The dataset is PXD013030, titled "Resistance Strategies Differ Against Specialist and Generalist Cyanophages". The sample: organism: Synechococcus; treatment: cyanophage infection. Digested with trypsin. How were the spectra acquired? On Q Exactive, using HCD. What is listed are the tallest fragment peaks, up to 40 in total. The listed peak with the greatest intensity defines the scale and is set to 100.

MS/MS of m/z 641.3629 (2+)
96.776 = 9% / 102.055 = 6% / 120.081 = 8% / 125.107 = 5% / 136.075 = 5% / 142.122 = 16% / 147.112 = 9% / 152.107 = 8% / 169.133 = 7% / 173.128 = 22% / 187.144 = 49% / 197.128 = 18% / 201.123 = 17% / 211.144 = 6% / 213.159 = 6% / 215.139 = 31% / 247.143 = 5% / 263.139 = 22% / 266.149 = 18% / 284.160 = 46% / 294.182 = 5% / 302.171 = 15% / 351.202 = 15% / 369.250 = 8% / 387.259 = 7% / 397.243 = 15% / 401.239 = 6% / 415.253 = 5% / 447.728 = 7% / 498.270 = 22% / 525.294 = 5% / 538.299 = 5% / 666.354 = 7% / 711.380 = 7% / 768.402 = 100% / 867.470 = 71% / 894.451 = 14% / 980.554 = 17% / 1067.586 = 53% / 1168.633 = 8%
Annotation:
m/z 147.112: y1+
m/z 294.182: y2+
m/z 351.202: y3+
m/z 498.270: y4+
m/z 711.380: y6+
m/z 768.402: y7+
m/z 867.470: y8+
m/z 980.554: y9+
m/z 1067.586: y10+
m/z 1168.633: y11+
m/z 215.139: b2+
m/z 302.171: b3+
m/z 415.253: b4+
m/z 525.294: y10-H2O++
m/z 197.128: b2-H2O+
m/z 284.160: b3-H2O+
m/z 397.243: b4-H2O+
m/z 187.144: a2+
m/z 387.259: a4+
m/z 173.128: int SL-CO
m/z 201.123: int SL
m/z 213.159: int LV
m/z 247.143: int VF
m/z 401.239: int TSLV
m/z 120.081: Imm-F
Peptide candidates:
1. LTSLVGNVFGFK, 75%
2. LTSIVGNVFGFK, 25%
The sequence fits with Ile and with Leu.
Precursor neutral mass: 1280.711 Da